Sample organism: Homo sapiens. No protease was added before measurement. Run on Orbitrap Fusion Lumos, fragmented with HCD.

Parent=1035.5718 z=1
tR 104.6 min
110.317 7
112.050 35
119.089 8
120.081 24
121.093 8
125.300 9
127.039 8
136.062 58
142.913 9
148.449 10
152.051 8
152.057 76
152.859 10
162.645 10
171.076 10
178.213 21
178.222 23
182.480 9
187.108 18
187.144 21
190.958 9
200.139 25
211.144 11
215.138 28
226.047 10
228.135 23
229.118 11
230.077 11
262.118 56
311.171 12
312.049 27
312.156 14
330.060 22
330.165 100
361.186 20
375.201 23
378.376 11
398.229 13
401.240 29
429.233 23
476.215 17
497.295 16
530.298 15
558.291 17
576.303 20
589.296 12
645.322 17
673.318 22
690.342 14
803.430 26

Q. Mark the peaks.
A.
b2	215.14
b3	330.17
b4	429.23
b5	576.30
b6	690.34
b7	803.43
b5-H2O	558.29
b6-NH3	673.32
a2	187.14
a4	401.24
internal VFN	361.19
internal FNI	375.20
internal DVFN	476.22
immonium F	120.08

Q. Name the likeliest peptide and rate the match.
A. TLDVFNITI
Conf.: 99%
Alternative assignments: nothing close

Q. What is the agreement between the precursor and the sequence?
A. Computed m/z 1035.5721, giving -0.3 ppm error.

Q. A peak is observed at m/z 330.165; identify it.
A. The m/z 330.165 peak is b3, meaning the first 3 residues (TLD), charge 1+.

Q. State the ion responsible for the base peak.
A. m/z 330.165 corresponds to b3, i.e. the first 3 residues (TLD), charge 1+.